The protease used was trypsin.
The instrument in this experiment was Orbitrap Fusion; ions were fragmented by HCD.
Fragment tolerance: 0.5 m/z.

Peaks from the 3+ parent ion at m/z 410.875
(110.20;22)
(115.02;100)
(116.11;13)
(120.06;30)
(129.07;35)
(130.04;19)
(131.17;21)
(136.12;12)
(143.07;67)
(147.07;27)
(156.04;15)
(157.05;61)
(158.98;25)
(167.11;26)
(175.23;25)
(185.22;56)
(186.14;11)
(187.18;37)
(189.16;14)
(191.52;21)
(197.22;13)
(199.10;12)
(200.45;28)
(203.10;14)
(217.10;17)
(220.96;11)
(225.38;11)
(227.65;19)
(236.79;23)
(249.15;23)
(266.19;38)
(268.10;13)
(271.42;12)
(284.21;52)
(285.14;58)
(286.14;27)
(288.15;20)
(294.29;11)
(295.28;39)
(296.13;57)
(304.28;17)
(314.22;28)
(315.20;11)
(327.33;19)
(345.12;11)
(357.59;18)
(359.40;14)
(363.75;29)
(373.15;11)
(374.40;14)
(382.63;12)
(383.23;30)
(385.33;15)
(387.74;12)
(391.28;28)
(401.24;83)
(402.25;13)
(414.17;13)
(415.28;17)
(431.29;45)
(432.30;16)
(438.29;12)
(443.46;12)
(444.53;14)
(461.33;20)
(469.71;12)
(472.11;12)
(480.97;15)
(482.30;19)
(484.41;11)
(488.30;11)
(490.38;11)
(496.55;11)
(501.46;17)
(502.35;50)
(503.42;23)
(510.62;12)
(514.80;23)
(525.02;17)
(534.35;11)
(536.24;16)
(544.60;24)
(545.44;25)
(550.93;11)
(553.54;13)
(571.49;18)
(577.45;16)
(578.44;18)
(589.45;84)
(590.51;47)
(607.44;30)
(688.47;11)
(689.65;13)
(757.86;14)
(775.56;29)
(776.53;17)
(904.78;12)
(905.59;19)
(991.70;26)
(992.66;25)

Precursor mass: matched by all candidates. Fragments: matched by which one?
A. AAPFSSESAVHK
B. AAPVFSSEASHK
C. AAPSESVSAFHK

The answer is C. Matched b and y ions stand at 10 for A, 10 for B and 16 for C.

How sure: 99%
Fragment matches:
- Imm-H, 110.20
- a2, 115.02
- Imm-F, 120.06
- y1-H2O, 129.07
- b2, 143.07
- y1, 147.07
- y2-H2O, 266.19
- y2, 284.21
- y5^2, 295.28
- b4, 327.33
- y3, 431.29
- y3+i, 432.30
- b5-H2O, 438.29
- y9^2, 496.55
- y4, 502.35
- y4+i, 503.42
- y5, 589.45
- y6, 688.47
- y7, 775.56
- y7+i, 776.53